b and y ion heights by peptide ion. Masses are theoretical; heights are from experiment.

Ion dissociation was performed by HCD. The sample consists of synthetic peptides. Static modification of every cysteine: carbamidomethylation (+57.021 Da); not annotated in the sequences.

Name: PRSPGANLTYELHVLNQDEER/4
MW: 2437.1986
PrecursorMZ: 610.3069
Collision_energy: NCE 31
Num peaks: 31
175.12 90 y1+
248.14 40 b5++
254.16 60 b2+
283.66 110 b6++
304.16 150 y2+
340.68 509 b7++
397.22 170 b8++
433.20 150 y3+
447.74 100 b9++
495.27 170 b5+
548.23 140 y4+
566.30 390 b6+
570.28 310 y9++
626.82 200 y10++
676.29 100 y5+
680.35 999 b7+
691.34 190 y11++
718.87 10 b13++
768.40 10 b14++
772.87 689 y12++
790.33 310 y6+
793.43 160 b8+
823.39 729 y13++
879.94 120 y14++
894.48 20 b9+
903.42 559 y7+
936.96 20 y15++
1002.49 380 y8+
1139.54 180 y9+
1252.63 40 y10+
1381.67 10 y11+

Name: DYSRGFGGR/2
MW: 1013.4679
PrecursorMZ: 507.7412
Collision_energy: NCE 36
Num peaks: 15
175.12 120 y1+
232.14 20 y2+
279.10 90 b2+
289.16 80 y3+
325.18 30 y6++
366.13 10 b3+
368.70 70 y7++
436.23 70 y4+
450.23 999 y8++
493.25 410 y5+
522.23 50 b4+
579.25 20 b5+
726.32 40 b6+
783.34 40 b7+
840.36 50 b8+

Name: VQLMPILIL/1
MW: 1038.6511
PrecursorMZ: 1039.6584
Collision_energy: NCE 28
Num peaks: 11
228.13 370 b2+
245.19 20 y2+
341.22 999 b3+
358.27 70 y3+
472.26 200 b4+
568.41 709 y5+
569.31 110 b5+
682.40 190 b6+
699.45 80 y6+
795.48 350 b7+
908.56 190 b8+

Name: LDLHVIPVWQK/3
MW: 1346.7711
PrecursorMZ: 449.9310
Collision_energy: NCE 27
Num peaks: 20
147.11 60 y1+
229.12 80 b2+
240.13 40 b4++
275.17 110 y2+
289.67 120 b5++
329.19 599 y5++
346.21 40 b6++
385.73 10 y6++
394.74 70 b7++
461.25 529 y3+
479.26 410 b4+
503.80 230 y8++
560.32 280 y4+
578.33 779 b5+
617.85 370 y10++
657.37 999 y5+
691.41 240 b6+
770.46 110 y6+
869.52 90 y7+
887.53 20 b8+

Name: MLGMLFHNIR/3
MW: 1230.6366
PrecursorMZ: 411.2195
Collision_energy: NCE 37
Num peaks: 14
175.12 470 y1+
245.13 90 b2+
270.16 579 y4++
288.20 200 y2+
302.15 220 b3+
343.69 190 y5++
400.23 30 y6++
402.25 569 y3+
465.75 30 y7++
539.30 999 y4+
686.37 999 y5+
799.46 529 y6+
930.50 30 y7+
987.52 130 y8+

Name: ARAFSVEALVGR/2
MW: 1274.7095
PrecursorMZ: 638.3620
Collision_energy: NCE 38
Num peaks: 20
175.12 726 y1+
228.15 363 b2+
232.14 272 y2+
331.21 182 y3+
381.20 182 b7++
416.72 182 b8++
444.29 182 y4+
515.33 726 y5+
602.84 91 y11++
632.35 182 b6+
644.37 545 y6+
743.44 363 y7+
761.39 726 b7+
830.47 818 y8+
832.43 818 b8+
945.52 545 b9+
977.54 545 y9+
1044.58 182 b10+
1048.58 999 y10+
1101.61 182 b11+

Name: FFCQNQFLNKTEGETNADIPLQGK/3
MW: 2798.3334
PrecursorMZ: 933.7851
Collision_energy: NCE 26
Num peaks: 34
147.11 40 y1+
204.13 120 y2+
295.14 130 b2+
332.19 130 y3+
445.28 50 y4+
455.17 150 b3+
542.33 999 y5+
655.41 220 y6+
697.28 50 b5+
770.44 170 y7+
779.36 30 b12++
800.91 40 y15++
825.33 30 b6+
841.48 160 y8+
857.93 70 y16++
914.48 80 y17++
955.52 200 y9+
972.40 50 b7+
988.01 70 y18++
1015.46 40 b17++
1052.04 50 y19++
1056.57 210 y10+
1072.97 80 b18++
1085.49 40 b8+
1109.06 120 y20++
1173.09 70 y21++
1185.61 40 y11+
1199.53 20 b9+
1242.63 140 y12+
1253.11 160 y22++
1371.68 60 y13+
1428.67 30 b11+
1472.72 60 y14+
1557.72 30 b12+